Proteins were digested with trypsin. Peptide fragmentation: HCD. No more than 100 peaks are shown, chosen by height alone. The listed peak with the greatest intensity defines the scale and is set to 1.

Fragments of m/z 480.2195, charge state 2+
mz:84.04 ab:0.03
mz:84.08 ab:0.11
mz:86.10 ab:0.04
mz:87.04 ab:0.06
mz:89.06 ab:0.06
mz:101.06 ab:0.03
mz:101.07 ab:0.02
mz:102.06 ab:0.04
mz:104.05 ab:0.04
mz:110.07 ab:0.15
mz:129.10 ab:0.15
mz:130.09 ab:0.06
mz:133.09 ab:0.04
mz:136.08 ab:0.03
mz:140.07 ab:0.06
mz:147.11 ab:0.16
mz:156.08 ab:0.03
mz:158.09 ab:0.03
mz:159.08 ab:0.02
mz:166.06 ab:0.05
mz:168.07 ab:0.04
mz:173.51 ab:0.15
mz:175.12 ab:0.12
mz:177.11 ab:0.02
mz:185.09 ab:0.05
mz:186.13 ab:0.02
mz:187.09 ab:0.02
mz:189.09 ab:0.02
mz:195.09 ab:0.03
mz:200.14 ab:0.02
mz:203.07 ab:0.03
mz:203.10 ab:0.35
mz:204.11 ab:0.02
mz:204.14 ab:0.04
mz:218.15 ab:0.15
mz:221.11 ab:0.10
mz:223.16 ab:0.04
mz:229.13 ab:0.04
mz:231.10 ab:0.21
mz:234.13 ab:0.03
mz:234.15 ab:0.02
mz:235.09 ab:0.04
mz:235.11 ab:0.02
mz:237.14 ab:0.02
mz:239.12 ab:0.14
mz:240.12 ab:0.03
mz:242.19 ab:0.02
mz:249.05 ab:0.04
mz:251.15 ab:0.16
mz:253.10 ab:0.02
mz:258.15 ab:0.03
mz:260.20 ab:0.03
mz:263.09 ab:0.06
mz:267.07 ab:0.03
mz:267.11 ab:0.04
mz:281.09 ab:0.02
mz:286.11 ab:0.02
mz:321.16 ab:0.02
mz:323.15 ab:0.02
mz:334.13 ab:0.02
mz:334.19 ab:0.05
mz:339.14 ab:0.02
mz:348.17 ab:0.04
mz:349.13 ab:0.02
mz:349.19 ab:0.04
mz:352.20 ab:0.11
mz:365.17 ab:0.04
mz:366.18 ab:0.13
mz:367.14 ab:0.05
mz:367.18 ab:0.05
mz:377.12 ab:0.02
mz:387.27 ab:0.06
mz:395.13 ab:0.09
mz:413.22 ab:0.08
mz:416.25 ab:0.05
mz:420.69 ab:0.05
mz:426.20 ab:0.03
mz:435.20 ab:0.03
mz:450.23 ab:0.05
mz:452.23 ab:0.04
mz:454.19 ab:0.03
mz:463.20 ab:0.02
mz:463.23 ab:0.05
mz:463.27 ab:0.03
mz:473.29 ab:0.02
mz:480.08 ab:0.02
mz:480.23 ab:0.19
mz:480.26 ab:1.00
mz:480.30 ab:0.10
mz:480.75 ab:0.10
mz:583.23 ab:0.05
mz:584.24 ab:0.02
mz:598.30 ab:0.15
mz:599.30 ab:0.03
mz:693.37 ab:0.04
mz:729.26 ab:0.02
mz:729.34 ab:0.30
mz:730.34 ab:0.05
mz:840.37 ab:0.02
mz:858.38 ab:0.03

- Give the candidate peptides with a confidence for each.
  TEMGQHEK
Posterior probability: 98%

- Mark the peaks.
  147.11 [y(1) +K]; 413.22 [y(3) +HE]; 598.30 [y(5) +GQ]; 729.34 [y(6) +M]; 365.17 [y(6)++]; 858.38 [y(7) +E]; 231.10 [b(2) +TE]; 129.10 [y(1)-H2O]; 130.09 [y(1)-NH3]; 258.15 [y(2)-H2O]; 840.37 [y(7)-H2O]; 420.69 [y(7)-H2O++]; 334.13 [b(6)-NH3++]; 203.10 [a(2)]; 323.15 [int. GQH]; 454.19 [int. MGQH]; 84.04 [E-H2O immonium]; 84.08 [K-NH3 immonium]; 101.07 [Q immonium]; 102.06 [E immonium]; 104.05 [M immonium]; 110.07 [H immonium]; 204.11 [a(2) 13C]; 599.30 [y(5) 13C]; 730.34 [y(6) 13C]

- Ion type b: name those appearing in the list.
  b2.

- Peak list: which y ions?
  y1, y3, y5, y6 and y7.

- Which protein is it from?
  Hydroxymethylpyrimidine/phosphomethylpyrimidine kinase THI20 (THI20, Q08224), residues 412 to 419.